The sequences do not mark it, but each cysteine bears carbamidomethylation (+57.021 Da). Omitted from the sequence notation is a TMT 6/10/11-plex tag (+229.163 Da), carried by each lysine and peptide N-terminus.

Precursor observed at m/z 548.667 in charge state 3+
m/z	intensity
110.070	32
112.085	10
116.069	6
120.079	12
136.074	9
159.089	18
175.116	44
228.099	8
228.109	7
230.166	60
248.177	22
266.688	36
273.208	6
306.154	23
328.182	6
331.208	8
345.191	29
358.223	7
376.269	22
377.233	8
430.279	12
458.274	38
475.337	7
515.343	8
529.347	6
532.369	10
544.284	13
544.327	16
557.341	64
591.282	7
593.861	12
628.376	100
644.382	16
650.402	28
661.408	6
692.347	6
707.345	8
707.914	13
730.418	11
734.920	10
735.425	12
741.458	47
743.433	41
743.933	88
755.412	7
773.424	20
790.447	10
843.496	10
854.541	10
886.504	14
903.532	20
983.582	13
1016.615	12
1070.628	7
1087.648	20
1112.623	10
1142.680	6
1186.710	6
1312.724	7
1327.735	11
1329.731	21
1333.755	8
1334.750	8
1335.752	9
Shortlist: {"DLVAILEEKR": "99%"}
PTMs: only the fixed ones
Molecular formula: C68[13C]8H132N16[15N]2O21
Monoisotopic mass: 1643.0024 Da
Share of listed intensity explained: 59%
Bonds covered: 9 of 9
Source protein: Pleckstrin homology domain containing, family G (with RhoGef domain) member 1 (Plekhg1, A0A5F8MPP0)
Organism: Mus musculus
Neutral mass: 1642.979 Da
Residues the ladder does not order: none
Fragment annotation:
y1+ +R 175.116
y2+ +K 532.369
y2++ 266.688
y3+ +E 661.408
y3++ 331.208
y4+ +E 790.447
y5+ +L 903.532
y6+ +I 1016.615
y7+ +A 1087.648
y7++ 544.327
y8+ +V 1186.710
y8++ 593.861
y9++ +L 650.402
b1+ +D 345.191
b2+ +L 458.274
b3+ +V 557.341
b4+ +A 628.376
b5+ +I 741.458
b6+ +L 854.541
b7+ +E 983.582
b8+ +E 1112.623
y2-NH3+ 515.343
y3-NH3+ 644.382
y4-NH3+ 773.424
y5-NH3+ 886.504
y7-NH3+ 1070.628
a2+ 430.279
a3+ 529.347
Imm-R-NH3 112.085
tag ion 230.166

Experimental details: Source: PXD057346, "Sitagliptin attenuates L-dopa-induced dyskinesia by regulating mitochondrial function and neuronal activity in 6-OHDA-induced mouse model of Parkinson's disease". Material from Mus musculus was analysed. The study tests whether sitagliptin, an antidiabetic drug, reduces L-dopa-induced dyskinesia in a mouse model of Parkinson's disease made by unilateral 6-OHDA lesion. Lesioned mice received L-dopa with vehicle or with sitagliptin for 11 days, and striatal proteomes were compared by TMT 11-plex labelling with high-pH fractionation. Experimental condition: run type: fraction series; material: striatum; mixed conditions: vehicle + L-dopa and sitagliptin + L-dopa; fraction: fraction 09. Digestion was done with trypsin. Instrument used: Orbitrap Exploris 240. Fragmentation used: HCD.